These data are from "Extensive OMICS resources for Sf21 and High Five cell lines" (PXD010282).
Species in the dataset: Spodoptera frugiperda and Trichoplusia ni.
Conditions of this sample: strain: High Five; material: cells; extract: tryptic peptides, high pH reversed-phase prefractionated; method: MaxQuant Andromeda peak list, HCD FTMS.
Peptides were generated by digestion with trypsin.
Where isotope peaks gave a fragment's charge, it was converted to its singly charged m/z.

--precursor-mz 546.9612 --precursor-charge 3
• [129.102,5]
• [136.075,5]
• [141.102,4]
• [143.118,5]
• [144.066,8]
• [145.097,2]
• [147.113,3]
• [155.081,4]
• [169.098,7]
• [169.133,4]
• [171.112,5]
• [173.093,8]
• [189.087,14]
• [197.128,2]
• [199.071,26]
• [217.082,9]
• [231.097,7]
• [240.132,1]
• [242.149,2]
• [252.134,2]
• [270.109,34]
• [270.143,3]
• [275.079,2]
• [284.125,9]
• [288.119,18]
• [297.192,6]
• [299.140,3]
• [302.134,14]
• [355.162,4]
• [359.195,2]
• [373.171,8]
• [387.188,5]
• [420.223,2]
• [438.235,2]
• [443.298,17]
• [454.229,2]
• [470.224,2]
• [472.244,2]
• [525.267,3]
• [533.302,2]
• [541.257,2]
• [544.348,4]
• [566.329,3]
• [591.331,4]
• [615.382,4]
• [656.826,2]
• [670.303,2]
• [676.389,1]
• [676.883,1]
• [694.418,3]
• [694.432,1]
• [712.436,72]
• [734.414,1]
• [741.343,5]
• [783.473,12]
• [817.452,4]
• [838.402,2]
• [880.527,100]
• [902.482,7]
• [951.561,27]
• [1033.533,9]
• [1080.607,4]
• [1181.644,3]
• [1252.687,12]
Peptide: DTAVATEAPAPATPAKK
Confidence in the match: high, 99%
Mods: none | Formula: C71H119N19O25 | Monoisotopic mass: 1637.8625 Da | Precursor error: -0.4 ppm | Matched intensity: 87% | Termini: one end was not made by the enzyme
Fragment assignments: 147.113 -> y_1; 443.298 -> y_4; 544.348 -> y_5; 615.382 -> y_6; 712.436 -> y_7; 783.473 -> y_8; 880.527 -> y_9; 951.561 -> y_10; 1080.607 -> y_11; 1181.644 -> y_12; 591.331 -> y_12++; 1252.687 -> y_13; 676.389 -> y_14++; 217.082 -> b_2; 288.119 -> b_3; 387.188 -> b_4; 129.102 -> y_1-H2O; 199.071 -> b_2-H2O; 270.109 -> b_3-H2O; 541.257 -> b_6-H2O; 670.303 -> b_7-H2O; 741.343 -> b_8-H2O; 838.402 -> b_9-H2O; 189.087 -> a_2; 359.195 -> a_4; 141.102 -> internal AP-CO; 143.118 -> internal AV-CO; 145.097 -> internal TA-CO; 155.081 -> internal TA-H2O; 169.098 -> internal AP; 171.112 -> internal AV; 173.093 -> internal TA; 231.097 -> internal TE; 240.132 -> internal APA; 242.149 -> internal AVA; 252.134 -> internal PAT-H2O; 270.143 -> internal PAT; 284.125 -> internal ATE-H2O; 297.192 -> internal PAK; 302.134 -> internal ATE; 373.171 -> internal ATEA; 438.235 -> internal PAPAT; 566.329 -> internal PATPAK